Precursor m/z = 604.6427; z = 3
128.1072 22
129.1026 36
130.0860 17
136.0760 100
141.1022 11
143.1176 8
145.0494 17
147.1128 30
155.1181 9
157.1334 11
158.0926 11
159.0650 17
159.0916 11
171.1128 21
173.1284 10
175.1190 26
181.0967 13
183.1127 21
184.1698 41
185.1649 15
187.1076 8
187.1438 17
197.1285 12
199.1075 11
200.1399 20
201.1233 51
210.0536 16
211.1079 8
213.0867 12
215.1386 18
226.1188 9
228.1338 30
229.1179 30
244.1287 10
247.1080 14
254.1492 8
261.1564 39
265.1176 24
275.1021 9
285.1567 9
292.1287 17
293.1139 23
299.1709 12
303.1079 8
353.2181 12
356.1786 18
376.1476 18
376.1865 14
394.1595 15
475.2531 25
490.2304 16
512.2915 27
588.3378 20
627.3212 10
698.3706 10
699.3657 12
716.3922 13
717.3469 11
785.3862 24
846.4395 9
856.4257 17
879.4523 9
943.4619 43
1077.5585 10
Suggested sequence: VEYETLPTYQIVDNK
Certainty: high, 99%
Modified residues: none
Formula: C82H126N18O28
Calculated monoisotopic mass: 1810.8989 Da
Mass error: +4.1 ppm
Protein match: Secreted protein (nspg-10, Q19591)
Assignments:
129.1026	y1-H2O
130.0860	y1-NH3
136.0760	imm Y
147.1128	y1
201.1233	a2
211.1079	b2-H2O
229.1179	b2
244.1287	y2-NH3
261.1564	y2
376.1476	internal YET-H2O
376.1865	y3
394.1595	internal YET
475.2531	y4
490.2304	internal PTYQ
588.3378	y5
698.3706	y6-H2O
699.3657	y6-NH3
716.3922	y6
717.3469	b6-H2O
879.4523	y7
1077.5585	y9
Further peaks fit a co-eluting peptide: INAVVLHPDNITAISASADSHIR (4+, m/z 604.33): y1 175.1190, b2 228.1338, b3 299.1709, y4 512.2915, y5 627.3212, y7 785.3862, y8 856.4257, y9 943.4619

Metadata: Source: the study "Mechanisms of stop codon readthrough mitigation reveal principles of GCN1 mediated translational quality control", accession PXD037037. Species in the dataset: Caenorhabditis elegans and Homo sapiens. Digested with trypsin. Tandem mass spectra were obtained on Q Exactive HF by means of HCD fragmentation.